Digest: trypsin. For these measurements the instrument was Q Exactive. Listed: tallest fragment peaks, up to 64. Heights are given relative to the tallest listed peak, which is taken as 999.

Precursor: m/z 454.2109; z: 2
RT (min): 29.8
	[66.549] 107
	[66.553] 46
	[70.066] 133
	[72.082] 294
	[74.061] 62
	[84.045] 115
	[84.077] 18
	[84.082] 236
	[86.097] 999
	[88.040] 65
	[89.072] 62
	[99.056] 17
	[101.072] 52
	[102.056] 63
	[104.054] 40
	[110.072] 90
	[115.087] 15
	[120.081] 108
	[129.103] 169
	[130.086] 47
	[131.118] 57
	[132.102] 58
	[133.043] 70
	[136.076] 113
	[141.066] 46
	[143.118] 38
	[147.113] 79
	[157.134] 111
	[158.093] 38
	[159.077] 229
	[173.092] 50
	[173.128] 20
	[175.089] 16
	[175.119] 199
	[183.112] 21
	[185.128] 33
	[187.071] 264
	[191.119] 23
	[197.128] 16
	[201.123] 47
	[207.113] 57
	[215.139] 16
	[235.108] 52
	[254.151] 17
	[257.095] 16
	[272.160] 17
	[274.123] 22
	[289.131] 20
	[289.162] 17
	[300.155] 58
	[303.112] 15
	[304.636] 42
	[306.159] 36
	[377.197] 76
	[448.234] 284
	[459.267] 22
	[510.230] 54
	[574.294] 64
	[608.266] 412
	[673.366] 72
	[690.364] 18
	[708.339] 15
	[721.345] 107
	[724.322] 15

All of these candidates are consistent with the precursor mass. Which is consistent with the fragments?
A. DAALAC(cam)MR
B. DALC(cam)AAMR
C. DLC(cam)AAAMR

The answer is DALC(cam)AAMR, option B.

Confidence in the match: secure
Interpreted peaks: 86.10: imm. L/I; 88.04: a1; 104.05: imm. M; 133.04: imm. C(cam); 157.13: internal AL-CO; 158.09: y1-NH3; 159.08: a2; 175.12: y1; 185.13: internal AL; 187.07: b2; 272.16: a3; 274.12: internal LC(cam); 289.13: y2-NH3; 300.16: b3; 303.11: internal C(cam)AA; 304.64: y5^2; 306.16: y2; 377.20: y3; 448.23: y4; 608.27: y5; 721.35: y6